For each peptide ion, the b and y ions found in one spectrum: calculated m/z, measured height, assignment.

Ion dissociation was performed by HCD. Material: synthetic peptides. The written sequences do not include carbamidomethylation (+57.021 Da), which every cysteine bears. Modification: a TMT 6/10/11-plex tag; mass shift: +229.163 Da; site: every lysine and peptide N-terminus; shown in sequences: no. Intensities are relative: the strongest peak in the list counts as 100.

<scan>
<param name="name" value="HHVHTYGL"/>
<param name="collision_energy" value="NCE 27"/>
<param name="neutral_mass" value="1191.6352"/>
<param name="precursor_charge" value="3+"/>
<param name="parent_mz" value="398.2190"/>
<mz>132.102 189.123 367.229 370.711 421.235 502.767 504.288 531.278 603.356</mz>
<rel_int>64 51 26 78 49 11 31 100 67</rel_int>
<ion>"y1" "y2" "b1" "b4(2+)" "b5(2+)" "b6(2+)" "b2" "b7(2+)" "b3"</ion>
</scan>

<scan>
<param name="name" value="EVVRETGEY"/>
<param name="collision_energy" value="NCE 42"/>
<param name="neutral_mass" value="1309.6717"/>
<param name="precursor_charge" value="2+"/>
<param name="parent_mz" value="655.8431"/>
<mz>182.081 311.124 357.229 359.213 421.750 458.281 472.274 500.785 557.350 565.306 713.451 754.337 853.405 952.473</mz>
<rel_int>27 1 16 62 3 100 2 4 54 7 1 5 5 13</rel_int>
<ion>"y1" "y2" "b4(2+)" "b1" "b5(2+)" "b2" "b6(2+)" "b7(2+)" "b3" "b8(2+)" "b4" "y6" "y7" "y8"</ion>
</scan>

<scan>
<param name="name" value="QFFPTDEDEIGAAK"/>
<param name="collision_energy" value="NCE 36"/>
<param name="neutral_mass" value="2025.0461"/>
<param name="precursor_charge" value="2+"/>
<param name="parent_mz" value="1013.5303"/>
<mz>358.229 376.276 447.313 505.297 518.350 575.371 652.366 687.851 688.456 749.418 761.385 817.498 850.466 932.525 965.493 1061.568 1094.536 1176.595 1209.562 1277.642 1338.605 1374.695 1451.689 1508.711 1521.763 1579.748 1650.785 1668.832</mz>
<rel_int>84 48 31 100 15 59 94 2 22 2 2 30 5 11 26 24 6 10 17 7 16 62 7 2 14 7 6 11</rel_int>
<ion>"b1" "y1" "y2" "b2" "y3" "y4" "b3" "y11(2+)" "y5" "b4" "y12(2+)" "y6" "b5" "y7" "b6" "y8" "b7" "y9" "b8" "y10" "b9" "y11" "b10" "b11" "y12" "b12" "b13" "y13"</ion>
</scan>

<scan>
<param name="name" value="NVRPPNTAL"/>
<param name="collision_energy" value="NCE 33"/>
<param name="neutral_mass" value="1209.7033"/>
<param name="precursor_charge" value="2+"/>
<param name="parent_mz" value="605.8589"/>
<mz>132.102 203.139 304.187 344.213 434.256 443.282 454.269 504.793 515.282 540.312 599.383 612.335 768.436 867.505 1008.579</mz>
<rel_int>7 13 4 22 7 20 23 48 4 100 46 86 9 55 4</rel_int>
<ion>"y1" "y2" "y3" "b1" "y8(2+)" "b2" "b6(2+)" "b7(2+)" "y5" "b8(2+)" "b3" "y6" "y7" "y8" "b7"</ion>
</scan>

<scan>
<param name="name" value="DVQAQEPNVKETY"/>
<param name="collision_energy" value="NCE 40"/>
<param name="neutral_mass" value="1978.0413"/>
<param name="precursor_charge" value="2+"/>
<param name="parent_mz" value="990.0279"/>
<mz>345.197 444.266 572.324 643.361 769.429 771.420 784.446 848.967 868.498 899.491 900.462 982.541 997.515 1079.593 1111.558 1208.636 1210.627 1407.732</mz>
<rel_int>100 38 51 23 15 23 4 3 4 2 21 2 1 19 4 3 2 2</rel_int>
<ion>"b1" "b2" "b3" "b4" "y4" "b5" "b10(2+)" "b11(2+)" "y5" "b12(2+)" "b6" "y6" "b7" "y7" "b8" "y8" "b9" "y10"</ion>
</scan>

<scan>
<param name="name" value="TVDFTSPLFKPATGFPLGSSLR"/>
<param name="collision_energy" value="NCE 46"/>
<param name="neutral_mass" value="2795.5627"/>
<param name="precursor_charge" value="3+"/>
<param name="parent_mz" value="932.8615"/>
<mz>175.119 288.203 331.218 375.235 430.286 462.267 519.289 545.313 632.373 692.382 729.425 793.429 797.966 876.494 880.461 932.535 933.515 961.045 977.514 1034.563 1090.598 1105.600 1202.653 1237.667</mz>
<rel_int>33 6 43 6 17 4 9 100 2 24 16 17 4 3 15 1 9 1 2 4 4 4 29 2</rel_int>
<ion>"y1" "y2" "b1" "y3" "b2" "y4" "y5" "b3" "y6" "b4" "y7" "b5" "b10(2+)" "y8" "b6" "b13(2+)" "y9" "b14(2+)" "b7" "y10" "b8" "y11" "y12" "b9"</ion>
</scan>

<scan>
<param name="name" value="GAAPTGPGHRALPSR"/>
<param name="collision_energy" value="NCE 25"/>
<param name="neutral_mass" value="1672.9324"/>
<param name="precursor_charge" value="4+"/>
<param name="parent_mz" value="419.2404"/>
<mz>175.119 287.192 330.858 349.865 358.229 359.204 401.558 415.899 418.746 429.266 447.257 495.783 524.294 543.325 566.315 574.818 623.344 627.366 684.388</mz>
<rel_int>3 1 20 10 25 4 1 25 5 100 12 65 71 2 6 57 16 4 6</rel_int>
<ion>"y1" "b1" "y9(3+)" "y10(3+)" "b2" "y3" "b11(3+)" "y12(3+)" "y7(2+)" "b3" "y8(2+)" "y9(2+)" "y10(2+)" "y5" "b10(2+)" "y11(2+)" "y12(2+)" "b5" "b6"</ion>
</scan>

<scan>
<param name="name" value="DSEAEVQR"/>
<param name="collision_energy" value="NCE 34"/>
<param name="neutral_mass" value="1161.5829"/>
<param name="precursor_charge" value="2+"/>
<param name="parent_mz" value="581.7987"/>
<mz>175.119 303.178 345.197 402.246 432.229 531.289 561.272 602.326 632.309 731.368 761.352 818.400 860.420 988.478</mz>
<rel_int>61 6 98 43 7 5 32 31 26 7 100 88 46 28</rel_int>
<ion>"y1" "y2" "b1" "y3" "b2" "y4" "b3" "y5" "b4" "y6" "b5" "y7" "b6" "b7"</ion>
</scan>

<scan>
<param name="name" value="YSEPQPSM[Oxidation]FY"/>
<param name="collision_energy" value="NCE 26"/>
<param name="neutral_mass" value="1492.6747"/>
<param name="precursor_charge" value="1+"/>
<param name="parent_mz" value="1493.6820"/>
<mz>393.234 480.266 609.308 660.270 706.361 834.419 885.381 931.472 1014.424 1018.504 1165.540 1312.608</mz>
<rel_int>8 5 50 25 6 100 56 3 3 15 15 20</rel_int>
<ion>"b1" "b2" "b3" "y5" "b4" "b5" "y7" "b6" "y8" "b7" "b8" "b9"</ion>
</scan>

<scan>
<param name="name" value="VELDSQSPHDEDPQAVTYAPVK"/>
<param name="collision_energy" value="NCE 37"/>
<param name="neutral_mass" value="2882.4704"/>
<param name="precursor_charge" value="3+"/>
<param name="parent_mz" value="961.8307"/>
<mz>286.702 329.239 376.276 458.281 475.344 571.365 572.397 611.817 643.434 669.330 686.392 733.852 773.424 791.365 806.497 839.892 901.483 903.921 907.545 939.439 988.515 1006.613 1077.651 1222.627 1302.762 1337.653 1581.723</mz>
<rel_int>2 11 48 15 6 10 100 14 34 25 35 13 9 53 15 3 21 13 24 7 37 9 5 1 7 2 3</rel_int>
<ion>"y3(2+)" "b1" "y1" "b2" "y2" "b3" "y3" "b9(2+)" "y4" "b10(2+)" "b4" "b11(2+)" "b5" "b12(2+)" "y5" "b13(2+)" "b6" "b14(2+)" "y6" "b15(2+)" "b7" "y7" "y8" "b9" "y10" "b10" "b12"</ion>
</scan>